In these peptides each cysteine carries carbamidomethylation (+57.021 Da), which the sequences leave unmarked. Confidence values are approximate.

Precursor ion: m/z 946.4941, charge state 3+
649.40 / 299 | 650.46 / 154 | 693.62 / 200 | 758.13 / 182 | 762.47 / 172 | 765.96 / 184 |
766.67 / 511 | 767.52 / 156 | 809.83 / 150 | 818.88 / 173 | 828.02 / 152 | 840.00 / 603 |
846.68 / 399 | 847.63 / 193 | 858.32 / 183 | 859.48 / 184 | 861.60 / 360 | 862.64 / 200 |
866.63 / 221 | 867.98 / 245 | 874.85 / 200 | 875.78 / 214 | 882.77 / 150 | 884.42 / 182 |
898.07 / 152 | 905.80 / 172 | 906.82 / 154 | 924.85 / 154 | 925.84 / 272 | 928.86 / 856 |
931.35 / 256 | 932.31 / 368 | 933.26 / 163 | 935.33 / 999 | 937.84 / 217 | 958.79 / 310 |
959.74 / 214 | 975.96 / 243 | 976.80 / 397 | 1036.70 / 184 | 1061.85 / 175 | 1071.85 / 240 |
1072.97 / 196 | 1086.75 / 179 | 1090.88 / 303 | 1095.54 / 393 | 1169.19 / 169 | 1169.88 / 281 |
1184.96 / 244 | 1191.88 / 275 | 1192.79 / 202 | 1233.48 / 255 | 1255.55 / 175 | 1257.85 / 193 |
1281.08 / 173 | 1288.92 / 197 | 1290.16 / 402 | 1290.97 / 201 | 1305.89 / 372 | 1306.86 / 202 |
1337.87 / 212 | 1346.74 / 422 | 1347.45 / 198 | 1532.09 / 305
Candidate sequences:
1. KYGSNVPLVLLNSFNTDEDTEQILK [99%]
Modified residues: none
Formula: C126H201N31O43
Explained intensity: 29%
Backbone bonds with an ion: 11 of 24
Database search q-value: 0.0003
Measured neutral mass: 2836.460 Da
Peak annotations:
  846.68 y7
  1095.54 y19^2
  1305.89 y11
  932.31 b17^2
  958.79 b9
  1090.88 y9
  1191.88 y10
  1233.48 b22^2
  1184.96 b11
  1071.85 b10
  959.74 b9 isotope
  1192.79 y10 isotope
  1306.86 y11 isotope
  874.85 b16^2
  693.62 b13^2
  1072.97 b10 isotope
  847.63 y7 isotope
  884.42 y15^2
  758.13 b14-H2O^2

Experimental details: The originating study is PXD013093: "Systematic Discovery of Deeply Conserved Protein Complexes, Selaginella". In terms of species, the sample is from Selaginella moellendorffii. Recorded for this sample: run type: fraction series; material: green tissue; extract: native protein extract, size exclusion chromatography; fraction: SEC fraction 30. Protease used: trypsin. The mass spectrometer was Orbitrap Fusion Lumos. MS2 resolution: low (0.5 m/z tolerance).